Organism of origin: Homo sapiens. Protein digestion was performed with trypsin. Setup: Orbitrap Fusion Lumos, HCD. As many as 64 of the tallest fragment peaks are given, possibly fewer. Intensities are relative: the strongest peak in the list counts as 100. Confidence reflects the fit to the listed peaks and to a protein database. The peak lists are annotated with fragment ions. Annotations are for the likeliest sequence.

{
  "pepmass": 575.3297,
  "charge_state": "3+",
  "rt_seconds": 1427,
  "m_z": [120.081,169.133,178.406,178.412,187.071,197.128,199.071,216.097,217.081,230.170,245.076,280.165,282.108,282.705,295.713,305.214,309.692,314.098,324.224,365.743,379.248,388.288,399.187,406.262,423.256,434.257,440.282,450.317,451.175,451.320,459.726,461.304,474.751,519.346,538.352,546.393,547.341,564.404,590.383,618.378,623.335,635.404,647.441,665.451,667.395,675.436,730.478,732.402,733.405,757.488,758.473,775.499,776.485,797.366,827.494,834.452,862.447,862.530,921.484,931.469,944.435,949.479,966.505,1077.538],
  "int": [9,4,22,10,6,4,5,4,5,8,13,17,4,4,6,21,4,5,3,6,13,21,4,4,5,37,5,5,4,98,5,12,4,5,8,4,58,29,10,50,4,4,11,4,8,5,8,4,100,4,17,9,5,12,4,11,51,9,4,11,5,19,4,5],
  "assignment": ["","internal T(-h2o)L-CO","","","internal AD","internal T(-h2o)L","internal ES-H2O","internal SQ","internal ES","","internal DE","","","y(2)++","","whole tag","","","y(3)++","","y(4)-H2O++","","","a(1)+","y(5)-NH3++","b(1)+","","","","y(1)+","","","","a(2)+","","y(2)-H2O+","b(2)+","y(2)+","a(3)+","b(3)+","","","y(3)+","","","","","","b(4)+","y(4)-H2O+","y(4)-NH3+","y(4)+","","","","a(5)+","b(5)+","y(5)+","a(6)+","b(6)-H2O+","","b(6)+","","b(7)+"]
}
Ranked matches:
1. (tmtpro)-ELADESQT(-h2o)LK(tmtpro), probability 90%
Chemical formula: C63[13C]14H128N14[15N]4O25
Calculated monoisotopic mass: 1722.9649 Da
Precursor mass error: +1.4 ppm
Backbone bonds with an ion: 9 of 9
Source protein: NSFL1 cofactor p47 (NSFL1C, Q9UNZ2)
Neutral mass: 1722.967 Da